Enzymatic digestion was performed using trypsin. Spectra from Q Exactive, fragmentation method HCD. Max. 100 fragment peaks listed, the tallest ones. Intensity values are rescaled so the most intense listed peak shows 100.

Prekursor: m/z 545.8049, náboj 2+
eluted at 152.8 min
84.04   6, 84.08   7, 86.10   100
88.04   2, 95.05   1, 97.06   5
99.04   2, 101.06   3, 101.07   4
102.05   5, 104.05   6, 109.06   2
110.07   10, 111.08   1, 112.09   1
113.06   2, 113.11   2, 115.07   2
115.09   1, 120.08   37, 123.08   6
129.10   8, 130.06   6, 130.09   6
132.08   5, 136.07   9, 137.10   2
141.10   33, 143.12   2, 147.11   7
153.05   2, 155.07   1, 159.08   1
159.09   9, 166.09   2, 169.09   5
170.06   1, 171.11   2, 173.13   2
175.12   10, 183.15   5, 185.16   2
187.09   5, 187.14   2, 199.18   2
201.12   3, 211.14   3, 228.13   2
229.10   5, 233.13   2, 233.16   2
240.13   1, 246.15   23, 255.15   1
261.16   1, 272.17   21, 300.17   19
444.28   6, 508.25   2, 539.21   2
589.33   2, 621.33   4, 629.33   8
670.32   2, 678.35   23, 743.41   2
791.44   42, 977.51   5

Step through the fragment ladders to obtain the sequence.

For precursor m/z 545.8049 and charge 2+: neutral mass 1089.595 Da.

y ions in order from the C-terminus, measured from water plus a proton (19.018):
y1 175.12: +156.10 = R
y2 246.15: +71.03 = A
y4 508.25: +262.10 = a gap consistent with D + F, or M + M
y5 621.33: +113.08 = L/I
y6 678.35: +57.02 = G
y7 791.44: +113.09 = L/I
y8 977.51: +186.07 = W
What is left from the last y ion to MH+: 113.09 = L/I

Putting the steps together: LWLGL[gap 262.10]AR. This is not a full sequence. Mass does not tell L from I, so L stands for either.

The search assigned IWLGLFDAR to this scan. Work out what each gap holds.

262.10 Da is FD, whose residues add up to 262.095.
Its calculated mass is 1089.597 Da, and the precursor gives 1089.595.

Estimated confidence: 99%
Peak assignments: 175.12 y1, 246.15 y2, 508.25 y4, 621.33 y5, 678.35 y6, 791.44 y7, 977.51 y8, 300.17 b2, 272.17 a2, 143.12 int. LG-CO, 171.11 int. LG, 233.16 int. LF-CO, 261.16 int. LF, 86.10 immonium L/I, 88.04 immonium D, 112.09 immonium R-NH3, 120.08 immonium F, 159.09 immonium W